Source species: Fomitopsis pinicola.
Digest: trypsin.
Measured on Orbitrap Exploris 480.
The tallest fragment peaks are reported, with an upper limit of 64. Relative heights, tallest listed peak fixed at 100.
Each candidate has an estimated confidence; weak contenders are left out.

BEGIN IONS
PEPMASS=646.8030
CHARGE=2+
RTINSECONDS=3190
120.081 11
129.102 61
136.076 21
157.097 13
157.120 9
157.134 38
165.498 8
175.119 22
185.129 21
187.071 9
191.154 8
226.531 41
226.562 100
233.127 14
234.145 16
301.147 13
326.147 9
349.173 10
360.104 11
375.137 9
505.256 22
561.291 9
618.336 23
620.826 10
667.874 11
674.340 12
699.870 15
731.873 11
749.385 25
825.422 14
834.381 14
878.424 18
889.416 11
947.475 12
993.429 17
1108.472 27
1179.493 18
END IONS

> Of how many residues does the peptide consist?
Residues: 11.

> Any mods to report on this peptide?
Modifications to report: none.

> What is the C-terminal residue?
It is arginine (R).

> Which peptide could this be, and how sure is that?
LADDEMIAQMR - 99%

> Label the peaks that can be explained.
175.119	y_1
505.256	y_4
618.336	y_5
749.385	y_6
878.424	y_7
993.429	y_8
1108.472	y_9
1179.493	y_10
185.129	b_2
157.134	a_2
360.104	internal DDE

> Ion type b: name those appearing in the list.
b2.

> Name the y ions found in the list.
y1, y4, y5, y6, y7, y8, y9 and y10.

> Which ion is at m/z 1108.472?
m/z 1108.472 = y_9; the last 9 residues (DDEMIAQMR), charge 1+.